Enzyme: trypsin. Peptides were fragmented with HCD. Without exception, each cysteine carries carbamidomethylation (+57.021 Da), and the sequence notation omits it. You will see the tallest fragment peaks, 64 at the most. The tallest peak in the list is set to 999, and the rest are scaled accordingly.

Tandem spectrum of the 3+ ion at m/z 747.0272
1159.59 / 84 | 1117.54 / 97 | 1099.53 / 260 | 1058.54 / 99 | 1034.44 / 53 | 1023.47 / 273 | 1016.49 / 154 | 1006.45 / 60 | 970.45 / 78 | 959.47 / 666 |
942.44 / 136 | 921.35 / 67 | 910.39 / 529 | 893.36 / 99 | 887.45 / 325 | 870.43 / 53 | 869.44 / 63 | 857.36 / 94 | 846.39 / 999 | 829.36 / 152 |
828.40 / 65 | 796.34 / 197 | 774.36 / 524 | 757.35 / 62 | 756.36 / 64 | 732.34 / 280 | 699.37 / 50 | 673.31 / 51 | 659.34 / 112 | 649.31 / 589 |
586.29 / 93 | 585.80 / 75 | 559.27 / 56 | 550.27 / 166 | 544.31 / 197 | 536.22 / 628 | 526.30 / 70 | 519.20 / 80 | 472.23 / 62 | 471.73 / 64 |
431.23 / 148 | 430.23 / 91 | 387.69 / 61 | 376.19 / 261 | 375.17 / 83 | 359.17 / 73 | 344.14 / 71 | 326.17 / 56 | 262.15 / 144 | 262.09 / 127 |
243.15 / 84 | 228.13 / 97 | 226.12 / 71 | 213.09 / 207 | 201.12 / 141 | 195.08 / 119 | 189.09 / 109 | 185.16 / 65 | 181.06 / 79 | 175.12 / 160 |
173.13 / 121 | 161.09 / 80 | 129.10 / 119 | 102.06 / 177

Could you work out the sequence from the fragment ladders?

Precursor record: m/z 747.0272 | charge 3+ | neutral mass 2238.060 Da.

In the y series, reading runs from the C-terminus and begins at water plus a proton (19.018):
y1 175.12: +156.10 = R
y2 262.15: +87.03 = S
y3 376.19: +114.04 = N
y4 536.22: +160.03 = C(+57.02)
y5 649.31: +113.09 = L/I
y6 796.34: +147.03 = M(+15.99)
y7 910.39: +114.05 = N
y8 1023.47: +113.08 = L/I
Last y ion to MH+: 1215.60 = a stretch that the mass alone does not identify

b series, reading in from the N-terminus, initial value a proton (1.007):
b2 189.09: +188.08 = a mass that would fit S + T
b4 431.23: +242.14 = a mass that would fit E + L/I, or K + N
b5 544.31: +113.08 = L/I
b6 659.34: +115.03 = D
b7 774.36: +115.02 = D
b8 887.45: +113.09 = L/I
b9 1016.49: +129.04 = E
b10 1117.54: +101.05 = T

The complement of y 1023.47 lies 99.06 from b 1117.54: V

Sequence with mass gaps: [gap 188.08][gap 242.14]LDDLETVLNM(ox)LCNSR. L = Leu or Ile.

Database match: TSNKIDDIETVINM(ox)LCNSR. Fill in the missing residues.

- TS: calculated 188.080, observed 188.08
- NK: calculated 242.138, observed 242.14
Calculated mass 2238.062 Da; observed 2238.060 Da.

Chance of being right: 99%
Peak labels:
ion	m/z
y7-64	846.39
y8-64	959.47
y4	536.22
y5	649.31
y7	910.39
b7	774.36
b8	887.45
y6-64	732.34
y8	1023.47
y3	376.19
b10-18	1099.53
y6	796.34
b5	544.31
Imm-E	102.06
b10-18^2	550.27
y1	175.12
b9	1016.49
b4	431.23
y2	262.15
int(TV)	201.12
int(NM(ox))	262.09
int(TV-28)	173.13
b6	659.34
b2	189.09
y7-17	893.36
y9-64	1058.54
b10	1117.54
int(IN)	228.13
int(NK)	243.15
y10-64	1159.59
int(INM(ox))	375.17
a2	161.09
y4-17	519.20
y3-17	359.17
int(IDD)	344.14
b5-18	526.30
b7-18	756.36
b8-18	869.44
b7^2	387.69
y8-17	1006.45
b10^2	559.27